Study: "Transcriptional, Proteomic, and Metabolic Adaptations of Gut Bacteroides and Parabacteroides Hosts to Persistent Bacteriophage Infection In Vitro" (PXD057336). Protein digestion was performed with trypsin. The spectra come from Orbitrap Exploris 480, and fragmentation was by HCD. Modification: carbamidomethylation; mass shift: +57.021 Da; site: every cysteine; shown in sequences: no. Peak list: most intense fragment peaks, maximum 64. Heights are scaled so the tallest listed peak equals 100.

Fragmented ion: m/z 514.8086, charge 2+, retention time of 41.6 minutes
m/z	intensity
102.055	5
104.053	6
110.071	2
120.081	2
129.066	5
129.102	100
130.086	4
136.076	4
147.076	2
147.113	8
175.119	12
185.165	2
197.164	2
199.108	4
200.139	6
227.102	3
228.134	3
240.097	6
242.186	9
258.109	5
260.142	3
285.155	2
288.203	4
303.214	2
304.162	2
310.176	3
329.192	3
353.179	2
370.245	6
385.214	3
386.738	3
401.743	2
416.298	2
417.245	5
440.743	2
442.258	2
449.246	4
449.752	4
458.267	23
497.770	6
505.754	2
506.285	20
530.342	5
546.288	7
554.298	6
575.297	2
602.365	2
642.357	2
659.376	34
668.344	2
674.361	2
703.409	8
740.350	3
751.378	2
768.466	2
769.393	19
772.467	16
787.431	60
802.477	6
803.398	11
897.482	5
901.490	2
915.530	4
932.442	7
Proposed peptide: IKQLEIER, almost certain
Molecular formula: C45H81N13O14 | Monoisotopic mass: 1027.6026 Da | Error: +0.1 ppm | Intensity explained: 35% | Cleavages seen: 7 of 7 | Neutral mass: 1027.603 Da
Annotated peaks: 102.055 imm E, 175.119 y1, 242.186 b2, 304.162 y2, 370.245 b3, 385.214 y6-H2O++, 417.245 y3, 449.752 y7-NH3++, 458.267 y7++, 546.288 y4, 659.376 y5, 787.431 y6, 915.530 y7